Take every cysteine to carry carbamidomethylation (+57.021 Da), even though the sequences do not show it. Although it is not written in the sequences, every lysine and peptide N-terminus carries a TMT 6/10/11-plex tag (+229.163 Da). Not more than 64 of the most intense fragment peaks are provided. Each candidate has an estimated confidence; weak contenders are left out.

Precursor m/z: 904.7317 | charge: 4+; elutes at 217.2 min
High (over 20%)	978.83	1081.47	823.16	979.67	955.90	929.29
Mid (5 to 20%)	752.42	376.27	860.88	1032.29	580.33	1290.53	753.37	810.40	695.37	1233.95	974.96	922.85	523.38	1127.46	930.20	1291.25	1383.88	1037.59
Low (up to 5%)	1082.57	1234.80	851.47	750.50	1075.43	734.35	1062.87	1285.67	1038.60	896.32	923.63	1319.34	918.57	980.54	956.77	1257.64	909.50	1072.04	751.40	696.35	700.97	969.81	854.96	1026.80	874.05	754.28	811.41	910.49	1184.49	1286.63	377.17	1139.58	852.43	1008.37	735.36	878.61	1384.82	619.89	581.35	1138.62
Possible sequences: {"ASNTSEVYFDGVKVPAENVLGEVGDGFK": "near certain, 99%"}
Precursor error: -2.8 ppm | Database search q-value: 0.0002 | Source protein: Very long-chain specific acyl-CoA dehydrogenase, mitochondrial (Acadvl, P45953) | Position in protein: 304-331 | Residues the ladder does not order: A1-V7, F9-K13, P15-L20, G21-E22
Labelled peaks: {"y1": 376.27, "y1 isotope": 377.17, "y2": 523.38, "y3": 580.33, "y3 isotope": 581.35, "y4": 695.37, "y4 isotope": 696.35, "y5-H2O": 734.35, "y5": 752.42, "y5 isotope": 753.37, "y6": 851.47, "y6 isotope": 852.43, "b7": 918.57, "b13++": 929.29, "b14++": 978.83, "y8": 1037.59, "y8 isotope": 1038.60, "b8": 1081.47, "b8 isotope": 1082.57, "b20++": 1290.53}

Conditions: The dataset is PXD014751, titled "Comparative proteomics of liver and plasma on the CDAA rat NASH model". Species: Rattus norvegicus. Conditions of this sample: strain: Han Wistar (RjHan:WI); time: 12 weeks on diet; diet: CDAA and CSAA animals mixed in one TMT plex. Enzymatic digestion was performed using trypsin. Fragmentation was carried out by CID, with Orbitrap Fusion Lumos as the instrument. Fragment m/z values are accurate only to about 0.5.